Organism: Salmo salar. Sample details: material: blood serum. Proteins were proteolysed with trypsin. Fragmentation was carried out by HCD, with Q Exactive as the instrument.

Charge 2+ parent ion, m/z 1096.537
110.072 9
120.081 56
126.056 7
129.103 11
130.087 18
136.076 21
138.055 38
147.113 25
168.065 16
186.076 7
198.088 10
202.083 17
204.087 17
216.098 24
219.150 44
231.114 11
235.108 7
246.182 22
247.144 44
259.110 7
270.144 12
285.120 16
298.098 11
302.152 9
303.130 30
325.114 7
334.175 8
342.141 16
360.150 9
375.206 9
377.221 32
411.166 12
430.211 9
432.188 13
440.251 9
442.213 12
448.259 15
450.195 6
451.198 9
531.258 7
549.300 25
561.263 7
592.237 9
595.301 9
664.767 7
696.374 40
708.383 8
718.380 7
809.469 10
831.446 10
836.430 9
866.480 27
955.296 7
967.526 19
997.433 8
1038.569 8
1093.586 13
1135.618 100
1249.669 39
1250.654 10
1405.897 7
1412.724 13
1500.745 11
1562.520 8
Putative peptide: VFSNTGSSYNPATGIFTAMVK
Match confidence: almost certain
Modifications: none | Elemental formula: C98H150N24O31S | Theoretical neutral mass: 2191.0620 Da | Intensity explained: 70% | Bond coverage: 15 of 20 | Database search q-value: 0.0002 | Protein match: Complement C1q-like protein 2 isoform X1 (LOC106601034, A0A1S3R8C1) | Location: 131-151 | Species: Salmo salar | Observed mass: 2191.059 Da
Assignments: [(120.081, "F immonium"), (129.103, "y1-H2O"), (130.087, "y1-NH3"), (136.076, "Y immonium"), (147.113, "y1"), (198.088, "int. NT-H2O"), (202.083, "int. SN"), (216.098, "int. NT"), (219.150, "a2"), (235.108, "int. FS"), (246.182, "y2"), (247.144, "b2"), (270.144, "int. PAT"), (285.120, "int. SNT-H2O"), (302.152, "int. AMV"), (303.130, "int. SNT"), (334.175, "b3"), (360.150, "int. SNTG"), (377.221, "y3"), (430.211, "b4-H2O"), (440.251, "int. PATGI"), (448.259, "y4"), (450.195, "int. FSNT"), (451.198, "int. FTAM"), (531.258, "b5-H2O"), (549.300, "y5"), (696.374, "y6"), (809.469, "y7"), (866.480, "y8"), (967.526, "y9"), (1038.569, "y10"), (1135.618, "y11"), (1249.669, "y12"), (1412.724, "y13")]